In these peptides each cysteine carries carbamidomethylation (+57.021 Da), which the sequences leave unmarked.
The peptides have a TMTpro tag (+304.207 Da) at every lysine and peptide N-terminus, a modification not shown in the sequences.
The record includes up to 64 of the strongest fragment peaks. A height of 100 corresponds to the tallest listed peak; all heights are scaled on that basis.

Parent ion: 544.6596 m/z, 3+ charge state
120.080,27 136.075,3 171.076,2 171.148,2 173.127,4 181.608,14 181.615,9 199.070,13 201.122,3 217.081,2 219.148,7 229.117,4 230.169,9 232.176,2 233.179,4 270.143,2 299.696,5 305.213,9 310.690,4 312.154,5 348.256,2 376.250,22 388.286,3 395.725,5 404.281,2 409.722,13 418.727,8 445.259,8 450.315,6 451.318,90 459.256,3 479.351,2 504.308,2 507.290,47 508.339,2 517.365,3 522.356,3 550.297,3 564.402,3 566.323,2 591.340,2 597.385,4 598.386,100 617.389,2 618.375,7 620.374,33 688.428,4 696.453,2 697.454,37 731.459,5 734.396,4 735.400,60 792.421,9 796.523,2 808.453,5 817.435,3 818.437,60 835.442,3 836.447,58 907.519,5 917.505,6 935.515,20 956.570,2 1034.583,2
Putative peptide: AMLDTVVFK
Est. probability: 0.99
Modifications: only the fixed ones
Molecular formula: C63[13C]14H128N12[15N]4O19S
Calculated monoisotopic mass: 1630.9613 Da
Explained intensity: 77%
Precursor neutral mass: 1630.957 Da
Identified fragments:
m/z 598.39: y2
m/z 451.32: y1
m/z 818.44: b5-18
m/z 735.40: b4
m/z 836.45: b5
m/z 507.29: b2
m/z 697.45: y3
m/z 620.37: b3
m/z 120.08: F immonium
m/z 376.25: b1
m/z 935.52: b6
m/z 199.07: DT-18 internal
m/z 305.21: cleaved tag
m/z 917.51: b6-18
m/z 299.70: y2^2
m/z 808.45: a5
m/z 907.52: a6
m/z 229.12: LD internal
m/z 173.13: TV-28 internal
m/z 201.12: TV internal
m/z 217.08: DT internal
m/z 348.26: a1
m/z 796.52: y4
m/z 1034.58: b7

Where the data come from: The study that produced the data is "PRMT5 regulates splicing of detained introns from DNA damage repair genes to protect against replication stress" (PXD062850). The origin of the sample is Homo sapiens. Sample conditions: material: Merkel cell carcinoma cells. Cleavage enzyme: trypsin. The spectra come from Orbitrap Eclipse, and fragmentation was by HCD.